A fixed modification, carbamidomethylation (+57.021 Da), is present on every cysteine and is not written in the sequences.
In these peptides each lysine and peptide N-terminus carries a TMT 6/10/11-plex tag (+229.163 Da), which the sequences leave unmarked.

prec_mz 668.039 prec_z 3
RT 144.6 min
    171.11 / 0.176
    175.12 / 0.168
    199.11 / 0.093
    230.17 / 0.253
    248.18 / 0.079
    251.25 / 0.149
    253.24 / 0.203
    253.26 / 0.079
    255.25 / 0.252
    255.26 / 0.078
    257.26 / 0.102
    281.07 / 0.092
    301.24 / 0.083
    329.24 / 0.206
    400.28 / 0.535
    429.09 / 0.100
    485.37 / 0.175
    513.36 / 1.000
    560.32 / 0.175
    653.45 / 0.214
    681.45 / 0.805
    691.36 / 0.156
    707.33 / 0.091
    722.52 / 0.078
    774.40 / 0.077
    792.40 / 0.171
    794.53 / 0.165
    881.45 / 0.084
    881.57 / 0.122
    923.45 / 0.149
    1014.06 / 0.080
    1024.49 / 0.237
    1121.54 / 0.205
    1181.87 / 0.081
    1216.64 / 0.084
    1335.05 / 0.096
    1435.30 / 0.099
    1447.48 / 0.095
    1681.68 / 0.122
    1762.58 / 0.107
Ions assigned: 513.36 = b3, 681.45 = b5, 400.28 = b2, 230.17 = whole tag, 1024.49 = y9, 653.45 = a5, 329.24 = b1, 1121.54 = y10, 171.11 = internal PT-CO, 485.37 = a3, 560.32 = y5, 792.40 = y7, 175.12 = y1, 794.53 = b6, 691.36 = y6, 923.45 = y8, 881.57 = b7, 199.11 = internal PT, 301.24 = a1, 774.40 = y7-H2O
Ranking:
1. VALPALSPTMTMGTVQR	secure, 99%
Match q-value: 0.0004; Protein match: Acetyltransferase component of pyruvate dehydrogenase complex (A0A3Q2CYJ8); Residues: 208-224; Species: Cyprinodon variegatus; Stretches of unproven order: P4-A5, G13-Q16

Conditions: The sample material stems from Cyprinodon variegatus. The sample: run type: fraction series; material: liver; sex: male; TMT mix: 5 ethinyl estradiol 100 ng/L pools and 5 solvent control (DMSO) pools; time: 7 days exposure. Enzymatic digestion was performed using trypsin. Measured on LTQ Orbitrap Elite.